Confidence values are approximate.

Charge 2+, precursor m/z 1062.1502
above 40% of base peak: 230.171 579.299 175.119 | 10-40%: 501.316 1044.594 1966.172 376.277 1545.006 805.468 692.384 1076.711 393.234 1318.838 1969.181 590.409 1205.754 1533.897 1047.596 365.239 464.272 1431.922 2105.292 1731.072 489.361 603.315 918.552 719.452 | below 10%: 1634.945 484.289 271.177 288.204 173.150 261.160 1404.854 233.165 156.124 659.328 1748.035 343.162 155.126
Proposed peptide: (+229.16)-YADLLLEK(+229.16)ETLK(+229.16) - almost certain
Elemental formula: C90[13C]12H170N17[15N]3O27; Calculated mass: 2122.2858 Da; Share of listed intensity explained: 65%; Bond coverage: 11 of 11; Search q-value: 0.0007; Source protein: Cell division cycle 5-like protein (CDC5L, Q99459); Protein's organism: Homo sapiens
Fragment matches:
* 230.171 = whole tag
* 365.239 = a1
* 376.277 = y1
* 393.234 = b1
* 464.272 = b2
* 489.361 = y2
* 579.299 = b3
* 590.409 = y3
* 692.384 = b4
* 719.452 = y4
* 805.468 = b5
* 918.552 = b6
* 1047.596 = b7
* 1076.711 = y5
* 1205.754 = y6
* 1318.838 = y7
* 1404.854 = b8
* 1431.922 = y8
* 1533.897 = b9
* 1545.006 = y9
* 1634.945 = b10
* 1731.072 = y11
* 1748.035 = b11

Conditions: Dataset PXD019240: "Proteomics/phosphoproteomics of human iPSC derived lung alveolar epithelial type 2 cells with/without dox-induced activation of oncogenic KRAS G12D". Sample origin: Homo sapiens. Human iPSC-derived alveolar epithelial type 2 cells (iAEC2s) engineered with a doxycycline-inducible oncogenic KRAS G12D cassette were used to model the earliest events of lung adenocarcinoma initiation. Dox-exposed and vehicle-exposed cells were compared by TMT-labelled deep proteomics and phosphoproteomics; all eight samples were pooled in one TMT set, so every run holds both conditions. Conditions of this sample: strain: iPSC line with NKX2-1 GFP and SFTPC tdTomato reporters; material: iPSC-derived alveolar epithelial type 2 cells; genotype: doxycycline-inducible KRAS G12D in AAVS1; extract: whole proteome; tmt mix: doxycycline vs vehicle. Enzyme used for proteolysis: trypsin. The mass spectrometer used for acquisition was Q Exactive HF-X. Charge deconvolution was applied to those fragments whose charge was readable.